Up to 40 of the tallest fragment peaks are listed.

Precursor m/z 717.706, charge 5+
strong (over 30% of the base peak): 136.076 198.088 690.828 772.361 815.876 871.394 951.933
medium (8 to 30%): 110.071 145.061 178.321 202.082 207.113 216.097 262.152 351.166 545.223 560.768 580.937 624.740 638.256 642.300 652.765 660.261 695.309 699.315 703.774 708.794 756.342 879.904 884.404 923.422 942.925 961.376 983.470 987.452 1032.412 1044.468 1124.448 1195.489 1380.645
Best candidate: GSAYDSAYHSGDGAASNAGSQSYPYHVQGHGNESR (confidence 99%)
Modifications: none
Formula: C149H210N48O57
Monoisotopic mass: 3583.5009 Da
Cleavages seen: 17 of 34
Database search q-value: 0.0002
Fragment matches:
262.15: y2+
699.32: y6+
756.34: y7+
884.40: y8+
983.47: y9+
560.77: y10++
642.30: y11++
1380.65: y12+
690.83: y12++
772.36: y13++
815.88: y14++
879.90: y15++
923.42: y16++
951.93: y17++
987.45: y18++
1044.47: y19++
145.06: b2+
216.10: b3+
871.39: y15-NH3++
942.93: y17-H2O++
198.09: b3-H2O+
202.08: SN internal
110.07: imm(H)
136.08: imm(Y)

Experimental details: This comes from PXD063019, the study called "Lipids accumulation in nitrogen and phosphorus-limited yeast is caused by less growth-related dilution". Species listed for the study: Yarrowia lipolytica and Rhodotorula toruloides. Sample details: strain: IFO0880; material: cells; method: label-free data-dependent acquisition, Orbitrap Fusion Lumos. Enzyme used for proteolysis: trypsin. Peptides were fragmented with HCD.